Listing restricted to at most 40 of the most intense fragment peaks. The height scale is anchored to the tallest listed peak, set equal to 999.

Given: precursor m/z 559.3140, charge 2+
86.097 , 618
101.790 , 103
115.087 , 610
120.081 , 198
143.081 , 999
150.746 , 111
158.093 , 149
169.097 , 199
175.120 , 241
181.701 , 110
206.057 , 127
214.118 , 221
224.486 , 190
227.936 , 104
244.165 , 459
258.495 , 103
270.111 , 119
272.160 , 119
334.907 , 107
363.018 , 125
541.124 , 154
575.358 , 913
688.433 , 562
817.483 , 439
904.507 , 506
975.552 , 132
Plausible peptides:
1. AAASEISSLLR - very strong
Mods: none
Elemental formula: C47H84N14O17
Intensity explained: 70%
Bonds covered: 6 of 10
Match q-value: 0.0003
Measured neutral mass: 1116.613 Da
Residues the ladder does not order: S7-L10
Peak assignments: y1 175.120, y5 575.358, y6 688.433, y7 817.483, y8 904.507, y9 975.552, b2 143.081, b3 214.118, y1-NH3 158.093, a2 115.087, L/I immonium 86.097

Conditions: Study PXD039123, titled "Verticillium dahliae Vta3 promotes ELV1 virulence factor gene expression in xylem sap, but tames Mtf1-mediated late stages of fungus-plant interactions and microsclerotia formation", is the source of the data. The sample comes from Verticillium dahliae JR2. The sample: strain: JR2; material: mycelium; medium: potato dextrose medium; time: 5 days growth; extract: GFP-Trap pull-down eluate. The protease used was trypsin. The measurements were made on Q Exactive HF. Fragments with a clear isotope pattern were recalculated as singly charged ions.